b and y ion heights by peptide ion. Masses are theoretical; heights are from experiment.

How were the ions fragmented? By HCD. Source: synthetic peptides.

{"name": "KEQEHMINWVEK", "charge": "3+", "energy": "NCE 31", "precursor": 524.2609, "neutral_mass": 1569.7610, "x": [147.113, 258.145, 281.155, 326.656, 375.224, 386.203, 392.176, 448.718, 460.239, 505.740, 528.768, 561.303, 598.779, 652.305, 675.346, 712.835, 721.840, 783.345, 788.430, 919.471, 1010.472], "y": [1000, 503, 58, 279, 350, 128, 75, 103, 34, 192, 67, 108, 239, 387, 553, 69, 137, 77, 635, 129, 179], "ion": ["y1", "b2", "y4(2+)", "b5(2+)", "y3", "b3", "b6(2+)", "b7(2+)", "y7(2+)", "b8(2+)", "y8(2+)", "y4", "b9(2+)", "b5", "y5", "b11(2+)", "y11(2+)", "b6", "y6", "y7", "b8"]}

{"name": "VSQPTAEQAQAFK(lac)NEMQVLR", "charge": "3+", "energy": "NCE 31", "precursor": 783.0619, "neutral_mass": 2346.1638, "x": [175.119, 187.108, 288.203, 315.166, 323.689, 387.271, 388.210, 513.267, 515.330, 545.290, 646.370, 775.413, 841.405, 889.456, 968.483, 1030.491, 1040.501, 1089.572, 1111.538, 1124.555, 1236.641, 1307.678, 1435.736, 1506.773], "y": [1000, 51, 348, 351, 71, 225, 82, 195, 266, 177, 511, 534, 172, 687, 160, 93, 105, 295, 89, 455, 655, 433, 77, 69], "ion": ["y1", "b2", "y2", "b3", "y5(2+)", "y3", "y6(2+)", "b5", "y4", "y8(2+)", "y5", "y6", "b8", "y7", "y16(2+)", "b18(2+)", "b10", "y8", "b11", "y19(2+)", "y9", "y10", "y11", "y12"]}

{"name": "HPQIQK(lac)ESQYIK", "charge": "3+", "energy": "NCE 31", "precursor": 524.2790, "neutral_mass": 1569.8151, "x": [118.063, 147.113, 235.119, 238.634, 260.197, 302.664, 363.178, 384.200, 402.722, 423.260, 476.262, 484.258, 510.759, 551.319, 574.788, 604.320, 638.351, 656.320, 767.393, 804.436, 967.509, 1095.568, 1148.569, 1208.652, 1311.633], "y": [5, 1000, 589, 8, 269, 27, 425, 10, 318, 273, 570, 238, 37, 117, 48, 827, 858, 125, 734, 262, 339, 22, 74, 12, 18], "ion": ["b2(2+)", "y1", "b2", "b4(2+)", "y2", "b5(2+)", "b3", "y6(2+)", "b6(2+)", "y3", "b4", "y7(2+)", "b8(2+)", "y4", "b9(2+)", "b5", "y5", "b10(2+)", "y6", "b6", "y7", "y8", "b9", "y9", "b10"]}